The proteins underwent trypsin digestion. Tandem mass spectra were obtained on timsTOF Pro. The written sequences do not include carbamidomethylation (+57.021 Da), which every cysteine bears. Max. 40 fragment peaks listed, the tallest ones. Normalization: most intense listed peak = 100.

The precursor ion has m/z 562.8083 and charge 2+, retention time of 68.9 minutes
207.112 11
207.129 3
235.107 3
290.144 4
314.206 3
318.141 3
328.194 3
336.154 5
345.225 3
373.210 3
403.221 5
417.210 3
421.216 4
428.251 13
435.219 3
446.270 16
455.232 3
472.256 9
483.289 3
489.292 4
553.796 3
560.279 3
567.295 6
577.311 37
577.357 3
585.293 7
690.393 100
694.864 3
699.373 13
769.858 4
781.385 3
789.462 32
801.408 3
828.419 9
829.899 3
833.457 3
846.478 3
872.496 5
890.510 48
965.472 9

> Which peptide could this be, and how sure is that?
SFTVLMTGLR [0.99]

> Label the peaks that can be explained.
y6 = 690.393, y8 = 890.510, y5 = 577.311, y7 = 789.462, y4 = 446.270, a2 = 207.112, y8-18 = 872.496, b3 = 336.154, b3-18 = 318.141, b2 = 235.107, int. TVL = 314.206, y5-17 = 560.279, b4-18 = 417.210, y3 = 345.225, b4 = 435.219, y3-17 = 328.194

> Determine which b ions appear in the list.
b2, b3 and b4.